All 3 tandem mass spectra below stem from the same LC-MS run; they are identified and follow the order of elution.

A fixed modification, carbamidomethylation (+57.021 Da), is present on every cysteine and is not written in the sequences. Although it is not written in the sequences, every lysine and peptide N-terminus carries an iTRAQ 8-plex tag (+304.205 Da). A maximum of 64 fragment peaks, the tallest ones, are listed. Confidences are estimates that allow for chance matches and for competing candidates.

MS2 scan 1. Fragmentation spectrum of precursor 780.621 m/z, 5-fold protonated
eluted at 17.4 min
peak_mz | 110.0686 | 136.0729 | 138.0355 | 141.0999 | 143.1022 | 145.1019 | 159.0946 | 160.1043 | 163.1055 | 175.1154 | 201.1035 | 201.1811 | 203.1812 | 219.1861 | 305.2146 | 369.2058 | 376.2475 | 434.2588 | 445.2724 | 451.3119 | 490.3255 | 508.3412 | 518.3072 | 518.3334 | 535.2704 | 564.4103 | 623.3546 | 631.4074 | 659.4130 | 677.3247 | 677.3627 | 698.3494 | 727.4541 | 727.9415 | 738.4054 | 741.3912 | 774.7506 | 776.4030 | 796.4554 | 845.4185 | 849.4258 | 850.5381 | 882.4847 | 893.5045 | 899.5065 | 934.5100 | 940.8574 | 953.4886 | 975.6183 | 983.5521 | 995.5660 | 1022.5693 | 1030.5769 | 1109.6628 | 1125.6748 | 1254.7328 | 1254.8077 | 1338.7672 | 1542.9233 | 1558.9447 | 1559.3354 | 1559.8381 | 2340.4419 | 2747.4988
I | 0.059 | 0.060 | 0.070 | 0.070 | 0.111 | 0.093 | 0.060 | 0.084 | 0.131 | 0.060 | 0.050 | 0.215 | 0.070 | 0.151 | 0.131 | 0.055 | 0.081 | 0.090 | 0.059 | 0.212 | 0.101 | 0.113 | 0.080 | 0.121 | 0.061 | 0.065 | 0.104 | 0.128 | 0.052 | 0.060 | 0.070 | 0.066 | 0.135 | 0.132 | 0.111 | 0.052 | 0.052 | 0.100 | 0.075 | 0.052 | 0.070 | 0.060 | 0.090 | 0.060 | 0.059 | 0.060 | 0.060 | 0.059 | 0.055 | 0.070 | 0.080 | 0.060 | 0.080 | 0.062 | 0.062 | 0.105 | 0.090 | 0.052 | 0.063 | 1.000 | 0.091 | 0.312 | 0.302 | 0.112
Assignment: EQDVSLGANKFPERQPIGTAAQSQDDGK
Confidence: 90%
Runners-up: none
Bonds covered: 9 of 27
Ions assigned: 451.31 -> y1 | 305.21 -> whole tag | 508.34 -> y2 | 2747.50 -> b20 | 738.41 -> y4 | 623.35 -> y3 | 776.40 -> b4 | 434.26 -> b1 | 849.43 -> y5-NH3 | 899.51 -> b11^2 | 953.49 -> y6 | 845.42 -> b5-H2O

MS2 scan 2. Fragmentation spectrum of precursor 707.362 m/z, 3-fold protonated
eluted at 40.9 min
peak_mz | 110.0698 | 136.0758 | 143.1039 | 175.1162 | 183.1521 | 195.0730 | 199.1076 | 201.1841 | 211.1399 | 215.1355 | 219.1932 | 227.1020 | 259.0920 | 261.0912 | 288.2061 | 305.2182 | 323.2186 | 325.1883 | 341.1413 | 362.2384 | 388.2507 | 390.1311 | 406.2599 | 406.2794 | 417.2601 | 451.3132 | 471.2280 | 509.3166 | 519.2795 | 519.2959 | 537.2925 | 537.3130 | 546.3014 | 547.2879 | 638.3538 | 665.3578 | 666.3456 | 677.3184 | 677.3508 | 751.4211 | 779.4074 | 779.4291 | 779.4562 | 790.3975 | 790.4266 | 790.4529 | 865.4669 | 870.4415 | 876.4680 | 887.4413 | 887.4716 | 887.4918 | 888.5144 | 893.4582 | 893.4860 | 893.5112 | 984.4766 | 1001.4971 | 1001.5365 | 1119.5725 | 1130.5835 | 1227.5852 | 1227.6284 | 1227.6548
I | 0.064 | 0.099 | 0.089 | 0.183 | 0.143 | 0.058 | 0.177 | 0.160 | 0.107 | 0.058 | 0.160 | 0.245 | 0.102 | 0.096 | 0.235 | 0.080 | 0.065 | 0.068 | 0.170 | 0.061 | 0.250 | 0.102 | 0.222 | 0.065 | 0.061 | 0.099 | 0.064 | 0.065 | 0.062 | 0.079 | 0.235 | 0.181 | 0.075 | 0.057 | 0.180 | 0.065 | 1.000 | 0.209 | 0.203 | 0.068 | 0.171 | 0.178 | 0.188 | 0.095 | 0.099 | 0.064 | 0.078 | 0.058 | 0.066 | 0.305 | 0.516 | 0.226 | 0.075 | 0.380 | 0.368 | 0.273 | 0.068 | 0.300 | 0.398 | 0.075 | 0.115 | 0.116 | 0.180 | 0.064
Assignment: TMEINPENPIMEELR
Confidence: 99%
Runners-up: none
Bonds covered: 11 of 14
Ions assigned: 666.35 -> b3 | 887.47 -> y7 | 893.46 -> b5 | 1001.50 -> y8 | 227.10 -> internal PE | 537.29 -> b2 | 288.21 -> y2 | 406.26 -> b1 | 677.32 -> y5 | 175.12 -> y1 | 638.35 -> a3 | 779.43 -> b4 | 199.11 -> internal PE-CO | 1227.59 -> y10 | 390.13 -> internal MEE | 259.09 -> internal EE | 790.43 -> y6 | 261.09 -> internal ME | 519.30 -> b2-H2O | 1119.57 -> b7 | 325.19 -> internal INP | 984.48 -> y8-NH3 | 471.23 -> internal PIME | 870.44 -> y7-NH3

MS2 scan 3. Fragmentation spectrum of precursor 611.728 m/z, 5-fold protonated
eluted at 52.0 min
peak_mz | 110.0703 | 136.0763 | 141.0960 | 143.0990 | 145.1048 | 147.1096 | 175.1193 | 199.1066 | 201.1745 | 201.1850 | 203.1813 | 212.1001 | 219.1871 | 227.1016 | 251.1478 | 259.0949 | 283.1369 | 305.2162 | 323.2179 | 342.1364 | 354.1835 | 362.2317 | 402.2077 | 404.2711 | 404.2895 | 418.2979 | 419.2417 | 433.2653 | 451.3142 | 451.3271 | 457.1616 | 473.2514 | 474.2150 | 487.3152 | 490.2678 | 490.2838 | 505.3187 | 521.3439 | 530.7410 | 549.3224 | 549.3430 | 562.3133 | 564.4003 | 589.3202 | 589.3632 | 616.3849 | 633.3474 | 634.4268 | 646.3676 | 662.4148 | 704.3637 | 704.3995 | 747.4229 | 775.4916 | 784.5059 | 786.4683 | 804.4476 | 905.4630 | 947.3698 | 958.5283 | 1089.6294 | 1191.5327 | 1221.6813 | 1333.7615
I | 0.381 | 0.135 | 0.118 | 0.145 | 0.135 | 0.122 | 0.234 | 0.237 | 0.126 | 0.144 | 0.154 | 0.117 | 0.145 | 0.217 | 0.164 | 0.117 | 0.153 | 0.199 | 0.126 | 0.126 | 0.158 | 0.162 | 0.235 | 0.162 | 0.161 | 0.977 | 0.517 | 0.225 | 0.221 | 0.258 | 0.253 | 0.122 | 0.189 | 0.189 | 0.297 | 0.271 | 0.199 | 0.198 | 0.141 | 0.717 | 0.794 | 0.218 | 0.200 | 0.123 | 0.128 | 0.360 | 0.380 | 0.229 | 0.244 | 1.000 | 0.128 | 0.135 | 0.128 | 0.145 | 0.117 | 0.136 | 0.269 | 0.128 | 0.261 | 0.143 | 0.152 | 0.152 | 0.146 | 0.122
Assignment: IMLLPEDDPNAAHIMIATGTGVAPFR
Confidence: 90%
Runners-up: none
Bonds covered: 10 of 25; Protein match: Ferredoxin--NADP reductase, chloroplastic (Ahy_Scaffold6g107842, A0A444WPH6); Protein positions: 217-242
Ions assigned: 662.41 -> b3 | 418.30 -> b1 | 549.34 -> b2 | 419.24 -> y3 | 110.07 -> imm H | 490.28 -> y4 | 804.45 -> y8 | 457.16 -> internal PEDD | 646.37 -> y6 | 402.21 -> y3-NH3 | 175.12 -> y1 | 634.43 -> a3 | 305.22 -> whole tag | 521.34 -> a2 | 775.49 -> b4 | 958.53 -> y10-H2O | 747.42 -> y7 | 473.25 -> y4-NH3

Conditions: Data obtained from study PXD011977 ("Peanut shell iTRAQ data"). The sample material stems from Arachis hypogaea. Digestion: trypsin. The measurements were made on TripleTOF 5600.